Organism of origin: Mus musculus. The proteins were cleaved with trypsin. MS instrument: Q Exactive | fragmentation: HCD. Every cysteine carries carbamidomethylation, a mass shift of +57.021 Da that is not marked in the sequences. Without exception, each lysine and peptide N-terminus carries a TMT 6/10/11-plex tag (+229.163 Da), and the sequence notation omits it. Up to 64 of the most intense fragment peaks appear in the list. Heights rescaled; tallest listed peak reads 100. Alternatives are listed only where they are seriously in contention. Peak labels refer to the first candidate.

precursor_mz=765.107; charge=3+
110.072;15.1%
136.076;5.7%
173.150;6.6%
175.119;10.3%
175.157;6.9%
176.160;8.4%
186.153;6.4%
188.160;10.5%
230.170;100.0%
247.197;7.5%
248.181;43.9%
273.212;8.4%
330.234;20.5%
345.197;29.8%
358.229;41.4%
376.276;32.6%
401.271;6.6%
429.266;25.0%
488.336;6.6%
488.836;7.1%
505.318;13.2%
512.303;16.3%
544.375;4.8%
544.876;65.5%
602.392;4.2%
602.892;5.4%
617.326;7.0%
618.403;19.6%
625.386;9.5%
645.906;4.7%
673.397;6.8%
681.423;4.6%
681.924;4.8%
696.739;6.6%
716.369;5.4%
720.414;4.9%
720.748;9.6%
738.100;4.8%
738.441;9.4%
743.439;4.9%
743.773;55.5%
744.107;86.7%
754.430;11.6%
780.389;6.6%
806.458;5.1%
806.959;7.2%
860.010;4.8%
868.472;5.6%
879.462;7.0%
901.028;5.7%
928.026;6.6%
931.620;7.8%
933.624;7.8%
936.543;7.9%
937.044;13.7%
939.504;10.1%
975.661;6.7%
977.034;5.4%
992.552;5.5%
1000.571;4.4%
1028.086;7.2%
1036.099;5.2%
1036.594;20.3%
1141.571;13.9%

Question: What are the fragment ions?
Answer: y1+ (376.276); y2+ (505.318); y3+ (618.403); y4+ (975.661); y4++ (488.336); y5++ (544.876); y6++ (602.392); y7++ (645.906); y8++ (681.423); y9++ (738.441); b1+ (358.229); b2+ (429.266); b3-CH4SO+ (512.303); b4-CH4SO+ (625.386); b5-CH4SO+ (754.430); b6-CH4SO+ (868.472); b7-CH4SO+ (939.504); b9-CH4SO+ (1141.571); a1+ (330.234); a2+ (401.271); prec-CH4SO+++ (743.773); cleaved tag (230.170); y4++ isotope (488.836); y6++ isotope (602.892); y8++ isotope (681.924); prec-CH4SO+++ isotope (744.107)

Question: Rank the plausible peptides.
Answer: QAM[+15.9949]LENASDIKLEK 99%

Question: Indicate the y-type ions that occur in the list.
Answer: y1, y2, y3, y4, y5, y6, y7, y8 and y9.

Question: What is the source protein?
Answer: ATP-binding cassette sub-family F member 1 (Abcf1, Q6P542), residues 287 to 300.

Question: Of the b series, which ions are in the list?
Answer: b1 and b2.